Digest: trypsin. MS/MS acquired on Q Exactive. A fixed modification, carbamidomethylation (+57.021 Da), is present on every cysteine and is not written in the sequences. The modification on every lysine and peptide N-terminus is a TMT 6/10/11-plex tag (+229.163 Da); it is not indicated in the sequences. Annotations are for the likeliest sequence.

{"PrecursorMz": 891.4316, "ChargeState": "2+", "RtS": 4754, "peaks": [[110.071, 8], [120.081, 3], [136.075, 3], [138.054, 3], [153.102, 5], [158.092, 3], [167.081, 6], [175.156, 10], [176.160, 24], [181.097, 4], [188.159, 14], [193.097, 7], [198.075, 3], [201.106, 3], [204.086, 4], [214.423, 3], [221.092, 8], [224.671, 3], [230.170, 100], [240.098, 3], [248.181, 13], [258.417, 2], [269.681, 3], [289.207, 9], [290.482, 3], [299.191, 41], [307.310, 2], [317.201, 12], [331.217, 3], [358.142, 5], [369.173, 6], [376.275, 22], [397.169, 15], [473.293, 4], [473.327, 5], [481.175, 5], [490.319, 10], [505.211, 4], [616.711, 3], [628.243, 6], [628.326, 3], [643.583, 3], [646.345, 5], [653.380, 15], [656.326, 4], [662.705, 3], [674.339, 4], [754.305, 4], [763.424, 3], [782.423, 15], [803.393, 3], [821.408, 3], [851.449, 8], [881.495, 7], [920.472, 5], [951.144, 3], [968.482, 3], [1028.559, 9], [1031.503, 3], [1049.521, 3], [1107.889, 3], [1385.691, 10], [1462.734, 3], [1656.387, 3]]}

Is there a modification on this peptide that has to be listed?
Yes, the peptide has phosphorylation on S1.

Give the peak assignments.
m/z 376.275: y1+
m/z 490.319: y2+
m/z 653.380: y3+
m/z 782.423: y4+
m/z 881.495: y5+
m/z 1028.559: y6+
m/z 1385.691: y9+
m/z 397.169: b1+
m/z 754.305: b4+
m/z 473.293: y2-NH3+
m/z 656.326: b4-H3PO4+
m/z 803.393: b5-H3PO4+
m/z 1031.503: b7-H3PO4+
m/z 369.173: a1+
m/z 358.142: int PME
m/z 505.211: int PMEF
m/z 120.081: immonium F
m/z 136.075: immonium Y
m/z 230.170: cleaved tag

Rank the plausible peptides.
S[+79.9663]PMEFVEYNK, 99%